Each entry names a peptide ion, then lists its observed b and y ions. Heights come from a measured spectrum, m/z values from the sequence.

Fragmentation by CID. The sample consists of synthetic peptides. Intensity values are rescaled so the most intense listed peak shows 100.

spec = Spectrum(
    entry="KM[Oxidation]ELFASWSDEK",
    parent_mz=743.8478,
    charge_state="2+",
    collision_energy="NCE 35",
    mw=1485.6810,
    mz_array=np.array([1358.593, 1340.583, 1211.558, 1096.513, 1082.515, 1009.481, 969.431, 823.402, 822.363, 751.326, 736.370, 679.800, 670.795, 665.333, 664.294, 606.283, 518.264, 485.219, 478.214, 412.205, 411.685, 405.180, 391.182, 276.138]),
    intensity_array=np.array([49, 18, 100, 6, 27, 12, 59, 24, 44, 22, 13, 17, 41, 16, 17, 3, 8, 5, 22, 1, 1, 3, 8, 31]),
    ion=["y11", "b11", "y10", "b9", "y9", "b8", "y8", "b7", "y7", "y6", "b6", "y11^2", "b11^2", "b5", "y5", "y10^2", "b4", "y8^2", "y4", "b7^2", "y7^2", "b3", "y3", "b2"]
)

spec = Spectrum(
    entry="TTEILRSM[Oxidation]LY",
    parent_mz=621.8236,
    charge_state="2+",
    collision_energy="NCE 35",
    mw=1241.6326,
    mz_array=np.array([1061.566, 1040.544, 948.482, 911.502, 801.446, 798.418, 714.414, 685.334, 571.300, 558.313, 531.287, 529.233, 520.776, 474.745, 456.255, 445.229, 442.201, 401.227, 399.713, 332.145, 295.165, 203.103, 182.081]),
    intensity_array=np.array([25, 44, 82, 36, 10, 71, 49, 73, 7, 19, 100, 27, 15, 41, 4, 26, 8, 4, 2, 17, 43, 9, 6]),
    ion=["b9", "y8", "b8", "y7", "b7", "y6", "b6", "y5", "y9^2", "b5", "b9^2", "y4", "y8^2", "b8^2", "y7^2", "b4", "y3", "b7^2", "y6^2", "b3", "y2", "b2", "y1"]
)

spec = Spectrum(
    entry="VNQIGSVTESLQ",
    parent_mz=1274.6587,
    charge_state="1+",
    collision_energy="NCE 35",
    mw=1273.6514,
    mz_array=np.array([1175.590, 1128.589, 1061.547, 1015.505, 933.489, 928.473, 820.405, 799.431, 763.383, 698.383, 676.351, 599.315, 577.283, 512.283, 455.261]),
    intensity_array=np.array([6, 100, 26, 40, 29, 48, 45, 11, 28, 35, 7, 9, 11, 4, 4]),
    ion=["y11", "b11", "y10", "b10", "y9", "b9", "y8", "b8", "y7", "b7", "y6", "b6", "y5", "b5", "b4"]
)

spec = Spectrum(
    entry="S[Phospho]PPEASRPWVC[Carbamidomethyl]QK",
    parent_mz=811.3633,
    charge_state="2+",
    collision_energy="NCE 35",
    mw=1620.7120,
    mz_array=np.array([1260.615, 1131.573, 817.403, 727.864, 679.338, 435.202]),
    intensity_array=np.array([1, 1, 2, 100, 12, 1]),
    ion=["y10", "y9", "y6", "y12^2", "y11^2", "y3"]
)

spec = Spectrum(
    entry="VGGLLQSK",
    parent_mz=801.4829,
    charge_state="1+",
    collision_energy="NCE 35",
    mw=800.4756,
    mz_array=np.array([702.414, 655.377, 645.393, 588.372, 568.345, 475.287, 440.287, 362.203, 327.203, 234.145]),
    intensity_array=np.array([47, 46, 86, 20, 88, 100, 75, 69, 34, 5]),
    ion=["y7", "b7", "y6", "y5", "b6", "y4", "b5", "y3", "b4", "y2"]
)

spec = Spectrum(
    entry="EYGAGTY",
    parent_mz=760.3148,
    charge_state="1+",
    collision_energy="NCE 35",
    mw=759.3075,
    mz_array=np.array([631.272, 579.241, 478.193, 468.209, 421.172, 411.187, 350.135, 340.150, 283.129]),
    intensity_array=np.array([6, 100, 26, 68, 18, 15, 12, 12, 6]),
    ion=["y6", "b6", "b5", "y5", "b4", "y4", "b3", "y3", "y2"]
)

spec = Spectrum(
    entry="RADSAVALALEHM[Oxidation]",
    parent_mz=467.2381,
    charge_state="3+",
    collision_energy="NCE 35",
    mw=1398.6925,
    mz_array=np.array([855.468, 800.397, 784.431, 729.360, 671.347, 622.303, 617.831, 616.276, 600.310, 586.784, 549.301, 545.239, 529.271, 501.242, 485.755, 484.780, 450.236, 432.155, 428.238, 400.702, 392.719, 365.184, 343.172, 336.177, 308.642, 303.112, 300.659, 273.123, 166.053]),
    intensity_array=np.array([11, 4, 7, 10, 38, 2, 47, 50, 26, 1, 16, 62, 2, 6, 6, 47, 9, 53, 100, 18, 64, 19, 3, 30, 7, 9, 4, 3, 5]),
    ion=["b9", "y7", "b8", "y6", "b7", "y12^2", "b12^2", "y5", "b6", "y11^2", "b11^2", "y4", "y10^2", "b5", "y9^2", "b10^2", "y8^2", "y3", "b9^2", "y7^2", "b8^2", "y6^2", "b3", "b7^2", "y5^2", "y2", "b6^2", "y4^2", "y1"]
)

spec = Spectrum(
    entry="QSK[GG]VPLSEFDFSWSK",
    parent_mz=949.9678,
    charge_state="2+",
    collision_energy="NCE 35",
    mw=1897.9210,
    mz_array=np.array([1441.700, 1342.631, 1245.611, 1132.495, 1045.463, 916.420, 876.915, 854.473, 842.422, 769.352, 654.325, 557.304, 523.235, 507.256, 458.236, 420.224]),
    intensity_array=np.array([7, 100, 2, 13, 5, 7, 1, 1, 2, 4, 11, 5, 4, 5, 2, 2]),
    ion=["y12", "y11", "b10", "y9", "y8", "y7", "b14^2", "b7", "y13^2", "y6", "y5", "b4", "y8^2", "y4", "b3", "y3"]
)

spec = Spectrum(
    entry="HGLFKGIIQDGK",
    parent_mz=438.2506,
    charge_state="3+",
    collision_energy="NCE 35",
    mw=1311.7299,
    mz_array=np.array([866.525, 753.441, 730.409, 673.388, 640.357, 588.343, 583.335, 560.304, 559.832, 555.309, 503.290, 497.795, 455.240, 447.220, 429.756, 377.224, 365.708, 337.198, 320.682, 319.161, 308.172, 292.171, 280.656, 204.134, 195.088, 147.113]),
    intensity_array=np.array([2, 2, 18, 3, 2, 28, 18, 33, 4, 100, 3, 3, 18, 6, 9, 9, 1, 2, 4, 4, 8, 3, 2, 49, 7, 5]),
    ion=["b8", "b7", "y7", "y6", "b6", "y11^2", "b5", "y5", "y10^2", "b10^2", "y9^2", "b9^2", "b4", "y4", "y8^2", "b7^2", "y7^2", "y6^2", "b6^2", "y3", "b3", "b5^2", "y5^2", "y2", "b2", "y1"]
)

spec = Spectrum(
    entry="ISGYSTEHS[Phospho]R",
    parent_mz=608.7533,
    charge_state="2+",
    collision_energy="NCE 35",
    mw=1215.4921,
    mz_array=np.array([1103.415, 1042.388, 1016.383, 875.389, 796.299, 738.330, 709.266, 609.288, 552.211, 521.698, 508.240, 480.185, 479.176, 438.198, 421.208, 398.653, 355.137, 342.117, 258.145, 201.123, 175.119]),
    intensity_array=np.array([4, 14, 33, 18, 39, 17, 21, 2, 49, 12, 100, 20, 17, 10, 19, 8, 4, 11, 12, 20, 8]),
    ion=["y9", "b9", "y8", "b8", "y6", "b7", "y5", "b6", "y9^2", "b9^2", "b5", "y7^2", "y3", "b8^2", "b4", "y6^2", "y5^2", "y2", "b3", "b2", "y1"]
)